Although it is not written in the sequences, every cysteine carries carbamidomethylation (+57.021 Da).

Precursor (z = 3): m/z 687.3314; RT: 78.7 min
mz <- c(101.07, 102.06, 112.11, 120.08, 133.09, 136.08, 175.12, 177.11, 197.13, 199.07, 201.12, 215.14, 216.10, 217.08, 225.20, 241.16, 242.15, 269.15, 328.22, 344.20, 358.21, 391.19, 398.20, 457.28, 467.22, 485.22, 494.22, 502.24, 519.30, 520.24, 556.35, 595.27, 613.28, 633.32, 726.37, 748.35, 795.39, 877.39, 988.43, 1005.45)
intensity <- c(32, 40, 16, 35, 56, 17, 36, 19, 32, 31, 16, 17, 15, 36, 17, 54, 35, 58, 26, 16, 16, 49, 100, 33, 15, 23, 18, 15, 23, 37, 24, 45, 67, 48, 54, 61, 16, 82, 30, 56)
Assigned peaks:
101.07 → imm(Q)
102.06 → imm(E)
175.12 → y1
199.07 → internal ES-H2O
201.12 → internal IS
216.10 → internal SQ
217.08 → internal ES
241.16 → a2
242.15 → internal QI
269.15 → b2
391.19 → y3
398.20 → b3
467.22 → b4-H2O
485.22 → b4
494.22 → y8-H2O(2+)
520.24 → y4
595.27 → b5-H2O
613.28 → b5
633.32 → y5
726.37 → b6
748.35 → y6
795.39 → b7-H2O
877.39 → y7
988.43 → y8-NH3
1005.45 → y8
Peptide: (+26)-ELESQISELQEDLESER
ID confidence: very likely
Alternative assignments: none
Modifications: an acetaldehyde adduct on the N-terminus
Mass error: +6.3 ppm
Explained intensity: 74%
Backbone bonds with an ion: 12 of 16
Protein: Myosin-9 (MYH9, P35579)
Precursor neutral mass: 2058.972 Da

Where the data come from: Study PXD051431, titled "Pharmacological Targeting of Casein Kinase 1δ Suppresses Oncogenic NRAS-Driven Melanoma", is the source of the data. Organism: Homo sapiens. Recorded for this sample: strain: SK-MEL-103; material: cells; treatment: bait: FLAG-S-NRAS Q61R; extract: tandem affinity purification (anti-FLAG then S-protein). The protease used was trypsin. Acquisition: HCD on Q Exactive.